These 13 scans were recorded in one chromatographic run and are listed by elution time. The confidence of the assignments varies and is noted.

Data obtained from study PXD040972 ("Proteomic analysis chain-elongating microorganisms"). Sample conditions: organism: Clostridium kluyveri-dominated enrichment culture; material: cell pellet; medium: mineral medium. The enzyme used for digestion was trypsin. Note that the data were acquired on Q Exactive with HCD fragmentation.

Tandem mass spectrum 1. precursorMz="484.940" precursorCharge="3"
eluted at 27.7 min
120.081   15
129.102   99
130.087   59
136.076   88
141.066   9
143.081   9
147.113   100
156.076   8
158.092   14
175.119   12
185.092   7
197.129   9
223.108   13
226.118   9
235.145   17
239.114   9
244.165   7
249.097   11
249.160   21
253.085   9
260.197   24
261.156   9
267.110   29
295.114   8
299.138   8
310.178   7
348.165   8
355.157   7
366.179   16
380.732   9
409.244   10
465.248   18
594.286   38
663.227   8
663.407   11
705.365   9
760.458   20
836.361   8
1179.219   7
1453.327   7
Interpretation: HEVVEVPSSTIKK, very strong, 98%
Molecular formula: C64H109N17O21; Theoretical neutral mass: 1451.7984 Da; Observed mass: 1451.798 Da
Fragment assignments:
- 129.102: y1-H2O
- 130.087: y1-NH3
- 147.113: y1
- 185.092: internal PS
- 197.129: internal VP
- 239.114: a2
- 249.097: b2-H2O
- 267.110: b2
- 348.165: b3-H2O
- 366.179: b3
- 380.732: y7^2
- 465.248: b4
- 594.286: b5
- 663.407: y6
- 760.458: y7

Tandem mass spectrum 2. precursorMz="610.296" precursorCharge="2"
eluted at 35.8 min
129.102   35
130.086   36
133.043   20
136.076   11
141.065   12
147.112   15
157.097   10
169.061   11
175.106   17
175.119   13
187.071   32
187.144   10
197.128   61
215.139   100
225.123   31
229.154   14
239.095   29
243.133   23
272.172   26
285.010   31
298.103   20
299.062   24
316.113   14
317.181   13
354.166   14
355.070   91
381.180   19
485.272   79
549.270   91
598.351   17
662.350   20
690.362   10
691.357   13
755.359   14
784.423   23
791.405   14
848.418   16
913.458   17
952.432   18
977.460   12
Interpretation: ELEGELPASM(+15.99)K, very strong, 99%
Molecular formula: C51H86N12O20S; Theoretical neutral mass: 1218.5802 Da; Observed mass: 1218.577 Da
Fragment assignments:
- 129.102: y1-H2O
- 130.086: y1-NH3
- 147.112: y1
- 215.139: a2
- 225.123: b2-H2O
- 243.133: b2
- 298.103: internal EGE-H2O
- 316.113: internal EGE
- 317.181: y3-CH4SO
- 354.166: b3-H2O
- 381.180: y3
- 485.272: y5-CH4SO
- 549.270: y5
- 598.351: y6-CH4SO
- 662.350: y6
- 784.423: y8-CH4SO
- 848.418: y8
- 913.458: y9-CH4SO
- 977.460: y9

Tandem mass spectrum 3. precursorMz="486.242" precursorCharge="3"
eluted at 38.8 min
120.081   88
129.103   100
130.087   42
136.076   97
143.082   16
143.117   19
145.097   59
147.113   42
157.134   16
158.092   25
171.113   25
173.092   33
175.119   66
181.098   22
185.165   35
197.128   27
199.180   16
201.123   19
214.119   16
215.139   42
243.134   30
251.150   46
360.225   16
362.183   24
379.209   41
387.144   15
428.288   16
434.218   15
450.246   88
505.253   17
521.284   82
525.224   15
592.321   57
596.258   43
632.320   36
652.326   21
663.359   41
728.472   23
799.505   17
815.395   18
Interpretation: IHNC(+57.02)APTAAAAFGR, very strong, 99%
Molecular formula: C62H97N21O18S; Theoretical neutral mass: 1455.7041 Da; Observed mass: 1455.704 Da
Fragment assignments:
- 120.081: imm(F)
- 143.082: internal AA
- 145.097: internal TA-CO
- 158.092: y1-NH3
- 173.092: internal TA
- 175.119: y1
- 214.119: internal AAA
- 251.150: b2
- 362.183: y3-NH3
- 379.209: y3
- 450.246: y4
- 521.284: y5
- 525.224: b4
- 592.321: y6
- 596.258: b5
- 663.359: y7

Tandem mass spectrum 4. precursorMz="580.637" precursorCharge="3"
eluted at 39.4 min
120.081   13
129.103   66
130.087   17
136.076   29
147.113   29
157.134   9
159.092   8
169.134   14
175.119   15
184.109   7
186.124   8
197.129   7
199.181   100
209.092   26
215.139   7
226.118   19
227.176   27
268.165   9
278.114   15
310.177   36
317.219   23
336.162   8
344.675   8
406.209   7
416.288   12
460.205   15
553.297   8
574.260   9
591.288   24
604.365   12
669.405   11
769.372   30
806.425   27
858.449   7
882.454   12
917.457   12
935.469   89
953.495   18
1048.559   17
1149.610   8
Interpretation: NKYNAPVAISEKDYK, very strong, 99%
Molecular formula: C78H122N20O25; Theoretical neutral mass: 1738.8890 Da; Observed mass: 1738.889 Da
Fragment assignments:
- 129.103: y1-H2O
- 130.087: y1-NH3
- 136.076: imm(Y)
- 147.113: y1
- 169.134: internal PV-CO
- 197.129: internal PV
- 226.118: b2-NH3
- 268.165: internal APV
- 278.114: internal YN
- 310.177: y2
- 336.162: b6-NH3^2
- 344.675: b6^2
- 406.209: b3
- 460.205: internal SEKD
- 553.297: y4
- 574.260: b5-NH3
- 591.288: b5
- 769.372: y6
- 858.449: b8
- 882.454: y7
- 953.495: y8
- 1149.610: y10

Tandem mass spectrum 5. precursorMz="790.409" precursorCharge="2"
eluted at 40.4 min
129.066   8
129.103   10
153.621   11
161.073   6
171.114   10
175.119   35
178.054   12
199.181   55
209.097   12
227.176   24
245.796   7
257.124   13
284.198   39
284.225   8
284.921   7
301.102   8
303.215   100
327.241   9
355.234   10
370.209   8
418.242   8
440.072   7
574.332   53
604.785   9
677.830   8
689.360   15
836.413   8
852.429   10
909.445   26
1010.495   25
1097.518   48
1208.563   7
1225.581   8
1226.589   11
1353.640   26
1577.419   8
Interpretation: ILGAQSTGYDGVDKR, very strong, 99%
Molecular formula: C67H110N20O24; Theoretical neutral mass: 1578.8002 Da; Observed mass: 1578.803 Da
Fragment assignments:
- 129.066: internal GA
- 171.114: internal LG
- 175.119: y1
- 199.181: a2
- 227.176: b2
- 257.124: internal GAQ
- 284.198: b3
- 303.215: y2
- 327.241: a4
- 355.234: b4
- 370.209: internal LGAQ
- 418.242: y3
- 574.332: y5
- 604.785: y11-NH3^2
- 689.360: y6
- 852.429: y7
- 909.445: y8
- 1010.495: y9
- 1097.518: y10
- 1208.563: y11-NH3
- 1225.581: y11
- 1226.589: y11 13C
- 1353.640: y13

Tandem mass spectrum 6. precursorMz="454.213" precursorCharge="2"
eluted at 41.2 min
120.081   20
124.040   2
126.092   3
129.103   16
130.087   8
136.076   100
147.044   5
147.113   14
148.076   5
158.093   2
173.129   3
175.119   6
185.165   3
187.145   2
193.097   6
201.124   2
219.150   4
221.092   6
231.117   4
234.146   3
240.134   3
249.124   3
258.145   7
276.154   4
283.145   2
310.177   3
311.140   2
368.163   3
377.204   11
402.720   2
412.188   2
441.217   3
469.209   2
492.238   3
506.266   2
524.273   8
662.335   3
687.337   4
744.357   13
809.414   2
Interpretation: YGYFTEK, very strong, 99%
Molecular formula: C44H58N8O13; Theoretical neutral mass: 906.4123 Da; Observed mass: 906.411 Da
Fragment assignments:
- 120.081: imm(F)
- 129.103: y1-H2O
- 130.087: y1-NH3
- 136.076: imm(Y)
- 147.113: y1
- 193.097: a2
- 221.092: b2
- 249.124: internal FT
- 258.145: y2-H2O
- 276.154: y2
- 283.145: internal YF-CO
- 311.140: internal YF
- 368.163: internal GYF
- 377.204: y3
- 412.188: internal YFT
- 469.209: internal GYFT
- 506.266: y4-H2O
- 524.273: y4
- 687.337: y5
- 744.357: y6

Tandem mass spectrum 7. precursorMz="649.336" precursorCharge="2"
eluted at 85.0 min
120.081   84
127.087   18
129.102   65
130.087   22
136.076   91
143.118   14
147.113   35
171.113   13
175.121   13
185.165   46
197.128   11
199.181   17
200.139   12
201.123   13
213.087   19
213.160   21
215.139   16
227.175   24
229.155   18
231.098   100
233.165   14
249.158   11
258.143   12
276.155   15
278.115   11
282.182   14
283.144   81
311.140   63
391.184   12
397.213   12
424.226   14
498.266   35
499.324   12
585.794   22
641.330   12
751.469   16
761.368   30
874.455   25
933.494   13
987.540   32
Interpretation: YFIILQEDEK, very strong, 99%
Molecular formula: C61H92N12O19; Theoretical neutral mass: 1296.6602 Da; Observed mass: 1296.657 Da
Fragment assignments:
- 120.081: imm(F)
- 129.102: y1-H2O
- 130.087: y1-NH3
- 136.076: imm(Y)
- 147.113: y1
- 199.181: internal II-CO
- 227.175: internal II
- 258.143: y2-H2O
- 276.155: y2
- 283.144: a2
- 311.140: b2
- 391.184: y3
- 424.226: b3
- 761.368: y6
- 874.455: y7
- 987.540: y8

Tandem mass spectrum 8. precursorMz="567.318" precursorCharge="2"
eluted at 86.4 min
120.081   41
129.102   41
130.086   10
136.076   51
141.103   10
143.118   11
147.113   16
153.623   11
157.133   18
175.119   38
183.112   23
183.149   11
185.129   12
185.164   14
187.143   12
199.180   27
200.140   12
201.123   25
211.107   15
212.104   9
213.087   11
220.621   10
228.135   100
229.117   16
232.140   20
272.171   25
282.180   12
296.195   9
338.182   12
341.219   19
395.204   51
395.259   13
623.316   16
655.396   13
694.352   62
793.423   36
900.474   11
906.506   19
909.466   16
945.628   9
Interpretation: LNLVALDGYR, very strong, 99%
Molecular formula: C51H84N14O15; Theoretical neutral mass: 1132.6241 Da; Observed mass: 1132.621 Da
Fragment assignments:
- 136.076: imm(Y)
- 157.133: internal AL-CO
- 175.119: y1
- 185.129: internal AL
- 200.140: a2
- 201.123: internal LD-CO
- 211.107: b2-NH3
- 228.135: b2
- 229.117: internal LD
- 338.182: y2
- 341.219: b3
- 395.204: y3
- 623.316: y5
- 694.352: y6
- 793.423: y7
- 906.506: y8

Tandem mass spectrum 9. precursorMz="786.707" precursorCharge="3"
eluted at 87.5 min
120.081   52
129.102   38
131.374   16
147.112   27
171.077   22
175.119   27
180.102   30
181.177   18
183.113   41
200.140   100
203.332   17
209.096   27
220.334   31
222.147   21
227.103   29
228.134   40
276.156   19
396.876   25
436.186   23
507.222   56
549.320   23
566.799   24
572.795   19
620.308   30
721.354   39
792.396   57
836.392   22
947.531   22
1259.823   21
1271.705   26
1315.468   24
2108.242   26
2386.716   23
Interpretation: NLMM(+15.99)TRPAFGGNLM(+15.99)ATIAC(+57.02)EK, weak, 45%; NLM(+15.99)M(+15.99)TRPAFGGNLMATIAC(+57.02)EK, very weak, 30%; NLM(+15.99)MTRPAFGGNLM(+15.99)ATIAC(+57.02)EK, very weak, 15%
These differ only in where the modification sits.
Observed mass: 2357.099 Da
Fragment assignments, assuming the first:
- 120.081: imm(F)
- 129.102: y1-H2O
- 147.112: y1
- 200.140: a2
- 228.134: b2
- 276.156: y2
- 436.186: y3
- 507.222: y4
- 620.308: y5
- 721.354: y6
- 792.396: y7

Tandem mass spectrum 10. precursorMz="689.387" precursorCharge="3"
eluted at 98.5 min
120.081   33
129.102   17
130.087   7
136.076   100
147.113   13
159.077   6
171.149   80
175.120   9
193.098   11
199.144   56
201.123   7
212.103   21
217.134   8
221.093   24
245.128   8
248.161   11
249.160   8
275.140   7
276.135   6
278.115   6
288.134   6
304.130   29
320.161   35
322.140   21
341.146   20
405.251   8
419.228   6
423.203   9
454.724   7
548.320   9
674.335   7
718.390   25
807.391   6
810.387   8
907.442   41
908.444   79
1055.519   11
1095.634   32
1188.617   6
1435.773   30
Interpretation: VVVGYIPNEPPRWPTLTK, strong, 90%
Molecular formula: C98H152N24O25; Theoretical neutral mass: 2065.1360 Da; Observed mass: 2065.139 Da
Fragment assignments:
- 129.102: y1-H2O
- 130.087: y1-NH3
- 136.076: imm(Y)
- 147.113: y1
- 171.149: a2
- 193.098: internal GY-CO
- 199.144: b2
- 212.103: internal PN
- 221.093: internal GY
- 248.161: y2
- 320.161: internal VGY
- 341.146: internal PNE
- 419.228: internal VVGY
- 548.320: y9^2
- 718.390: y12^2
- 1095.634: y9
- 1435.773: y12

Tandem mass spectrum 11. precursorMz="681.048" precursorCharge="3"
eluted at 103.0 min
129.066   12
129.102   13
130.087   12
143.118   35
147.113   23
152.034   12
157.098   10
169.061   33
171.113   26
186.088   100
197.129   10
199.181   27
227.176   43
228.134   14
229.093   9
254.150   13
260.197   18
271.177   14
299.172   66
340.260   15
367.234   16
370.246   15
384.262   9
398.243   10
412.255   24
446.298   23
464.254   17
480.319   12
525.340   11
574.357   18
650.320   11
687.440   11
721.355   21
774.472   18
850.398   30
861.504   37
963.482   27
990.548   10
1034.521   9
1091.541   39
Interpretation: GQILLLANNNESSIQSVIK, very strong, 99%
Molecular formula: C88H153N25O30; Theoretical neutral mass: 2040.1215 Da; Observed mass: 2040.122 Da
Fragment assignments:
- 129.102: y1-H2O
- 130.087: y1-NH3
- 147.113: y1
- 169.061: b2-NH3
- 186.088: b2
- 199.181: internal IL-CO
- 227.176: internal IL
- 229.093: internal NN
- 260.197: y2
- 271.177: a3
- 299.172: b3
- 340.260: internal ILL
- 384.262: a4
- 412.255: b4
- 446.298: y4
- 525.340: b5
- 574.357: y5
- 687.440: y6
- 774.472: y7
- 861.504: y8
- 990.548: y9

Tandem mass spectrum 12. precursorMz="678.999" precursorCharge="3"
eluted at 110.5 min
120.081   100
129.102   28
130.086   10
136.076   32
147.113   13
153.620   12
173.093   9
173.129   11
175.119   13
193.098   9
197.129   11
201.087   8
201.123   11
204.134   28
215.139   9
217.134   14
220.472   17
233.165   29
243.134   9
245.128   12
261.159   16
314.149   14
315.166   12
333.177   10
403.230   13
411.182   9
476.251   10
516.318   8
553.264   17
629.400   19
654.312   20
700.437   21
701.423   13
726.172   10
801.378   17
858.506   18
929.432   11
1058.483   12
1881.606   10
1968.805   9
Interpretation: FLSQPFSVAEQFTGYEGK, very strong, 99%
Molecular formula: C95H135N21O29; Theoretical neutral mass: 2033.9735 Da; Observed mass: 2033.975 Da
Fragment assignments:
- 120.081: imm(F)
- 129.102: y1-H2O
- 130.086: y1-NH3
- 136.076: imm(Y)
- 147.113: y1
- 173.093: internal AE-CO
- 173.129: internal LS-CO
- 201.087: internal AE
- 201.123: internal LS
- 204.134: y2
- 217.134: internal PF-CO
- 233.165: a2
- 245.128: internal PF
- 261.159: b2
- 315.166: y3-H2O
- 333.177: y3
- 476.251: b4
- 553.264: y5
- 654.312: y6
- 801.378: y7
- 929.432: y8
- 1058.483: y9

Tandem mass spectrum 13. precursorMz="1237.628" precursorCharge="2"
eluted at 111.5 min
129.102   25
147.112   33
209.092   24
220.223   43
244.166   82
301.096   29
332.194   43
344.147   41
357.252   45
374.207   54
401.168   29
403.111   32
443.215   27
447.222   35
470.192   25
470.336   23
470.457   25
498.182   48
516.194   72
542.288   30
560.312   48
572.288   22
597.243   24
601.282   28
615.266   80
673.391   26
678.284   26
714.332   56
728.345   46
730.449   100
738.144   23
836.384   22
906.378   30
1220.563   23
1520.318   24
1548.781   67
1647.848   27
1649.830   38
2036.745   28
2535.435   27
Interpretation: IGDDDIVVVGGTENMSAAPYLLPK, strong, 85%; IGDDDVIVVGGTENMSAAPYLLPK, very weak, 5%
The peaks leave doubt about the order of one residue pair.
Molecular formula: C109H176N26O37S; Theoretical neutral mass: 2473.2410 Da; Observed mass: 2473.241 Da
Fragment assignments, assuming the first:
- 129.102: y1-H2O
- 147.112: y1
- 244.166: y2
- 344.147: internal DDI
- 357.252: y3
- 374.207: internal PYL
- 401.168: b4
- 403.111: internal GDDD
- 443.215: internal DDIV
- 470.336: y4
- 498.182: b5-H2O
- 516.194: b5
- 728.345: b7
- 730.449: y6
- 1548.781: y15
- 1647.848: y16